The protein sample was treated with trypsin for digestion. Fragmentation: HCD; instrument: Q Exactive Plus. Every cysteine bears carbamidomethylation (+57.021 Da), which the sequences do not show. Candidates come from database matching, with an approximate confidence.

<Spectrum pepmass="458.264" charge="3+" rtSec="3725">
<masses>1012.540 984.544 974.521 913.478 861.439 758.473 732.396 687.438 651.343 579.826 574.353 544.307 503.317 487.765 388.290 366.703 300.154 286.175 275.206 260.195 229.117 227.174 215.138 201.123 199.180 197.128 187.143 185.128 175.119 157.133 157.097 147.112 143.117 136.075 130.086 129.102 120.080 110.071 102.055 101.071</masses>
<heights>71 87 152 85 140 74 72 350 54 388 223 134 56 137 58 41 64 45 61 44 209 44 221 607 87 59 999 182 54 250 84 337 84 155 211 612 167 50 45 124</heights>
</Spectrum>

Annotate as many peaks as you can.
102.055 [imm(E)]; 129.102 [y1-H2O]; 130.086 [y1-NH3]; 147.112 [y1]; 157.097 [internal-GV]; 157.133 [internal-LA-CO]; 185.128 [internal-LA]; 187.143 [a2]; 197.128 [b2-H2O]; 199.180 [internal-LL-CO]; 215.138 [b2]; 227.174 [internal-LL]; 286.175 [b3]; 366.703 [y7(2+)]; 487.765 [y9(2+)]; 544.307 [y10(2+)]; 579.826 [y11(2+)]; 732.396 [y7]; 861.439 [y8]; 974.521 [y9]

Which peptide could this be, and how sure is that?
TLALLEERGSGVK (prob. 0.99)

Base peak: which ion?
The annotation at m/z 187.143 is a2, which stands for the first 2 residues (TL), charge 1+, minus CO.

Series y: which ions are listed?
y1, y7, y8, y9, y10 and y11.

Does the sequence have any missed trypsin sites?
Yes: after R8 (1 in all).